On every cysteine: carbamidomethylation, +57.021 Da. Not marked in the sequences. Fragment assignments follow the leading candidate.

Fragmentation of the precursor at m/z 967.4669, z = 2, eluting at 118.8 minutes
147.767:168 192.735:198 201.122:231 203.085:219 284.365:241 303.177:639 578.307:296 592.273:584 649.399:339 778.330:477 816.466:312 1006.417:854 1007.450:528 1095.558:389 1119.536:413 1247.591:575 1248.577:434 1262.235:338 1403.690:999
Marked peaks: {"b2": 203.085, "y3": 303.177, "y6": 592.273, "y8": 778.330, "y11": 1119.536, "y12": 1247.591, "y14": 1403.690}
Top candidate: MALGGTGVQLDIADSSDGAR (confidence 90%)
Formula: C78H132N24O31S
Error: -1.0 ppm
Bond coverage: 7 of 19
Protein match: Cyclic nucleotide-binding domain-containing protein (Bd3374, Q6MI06)
Protein positions: 185-204
Species: Bdellovibrio bacteriovorus
Residues the ladder does not order: M1-A2, L3-T6, G7-V8, L10-I12, A13-D14, S15-D17, G18-R20

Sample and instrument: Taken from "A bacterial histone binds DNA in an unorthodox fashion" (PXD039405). Conditions of this sample: organism: Bdellovibrio bacteriovorus; material: cells; extract: whole cell extract; method: Q Exactive, HCD, 120 min gradient. Proteolysis: trypsin. Fragmentation type: HCD.